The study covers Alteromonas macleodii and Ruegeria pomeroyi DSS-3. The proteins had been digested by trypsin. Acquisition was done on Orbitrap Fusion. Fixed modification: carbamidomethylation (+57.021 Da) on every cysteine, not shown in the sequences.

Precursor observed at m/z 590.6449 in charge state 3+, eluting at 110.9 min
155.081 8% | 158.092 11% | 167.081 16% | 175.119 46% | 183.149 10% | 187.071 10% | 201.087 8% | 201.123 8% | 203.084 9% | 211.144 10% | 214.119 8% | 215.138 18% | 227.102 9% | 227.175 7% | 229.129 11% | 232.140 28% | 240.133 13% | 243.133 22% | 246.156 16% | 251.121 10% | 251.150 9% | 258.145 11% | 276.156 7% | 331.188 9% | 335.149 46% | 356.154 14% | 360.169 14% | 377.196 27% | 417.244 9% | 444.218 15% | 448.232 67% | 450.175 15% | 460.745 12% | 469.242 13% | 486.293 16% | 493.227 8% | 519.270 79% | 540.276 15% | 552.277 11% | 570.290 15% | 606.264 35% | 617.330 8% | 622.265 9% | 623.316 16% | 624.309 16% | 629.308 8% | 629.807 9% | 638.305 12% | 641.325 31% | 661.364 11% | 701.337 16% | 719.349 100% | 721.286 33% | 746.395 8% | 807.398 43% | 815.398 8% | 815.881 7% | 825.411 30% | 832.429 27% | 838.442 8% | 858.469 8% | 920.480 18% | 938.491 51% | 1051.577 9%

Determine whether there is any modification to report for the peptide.
Modifications to report: none.

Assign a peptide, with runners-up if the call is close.
#1 APGSNLTPSLLEAAAMAR (confidence 0.99)

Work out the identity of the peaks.
175.119  y1+
246.156  y2+
377.196  y3+
448.232  y4+
519.270  y5+
719.349  y7+
832.429  y8+
540.276  b6+
641.325  b7+
825.411  b9+
938.491  b10+
1051.577  b11+
158.092  y1-NH3+
229.129  y2-NH3+
360.169  y3-NH3+
701.337  y7-H2O+
623.316  b7-H2O+
807.398  b9-H2O+
920.480  b10-H2O+
155.081  internal PG
201.087  internal EA
201.123  internal SL
203.084  internal AM
214.119  internal AAA
215.138  internal LT
227.175  internal LL
243.133  internal LE
356.154  internal PGSN
469.242  internal PGSNL
570.290  internal PGSNLT

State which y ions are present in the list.
y1, y2, y3, y4, y5, y7 and y8.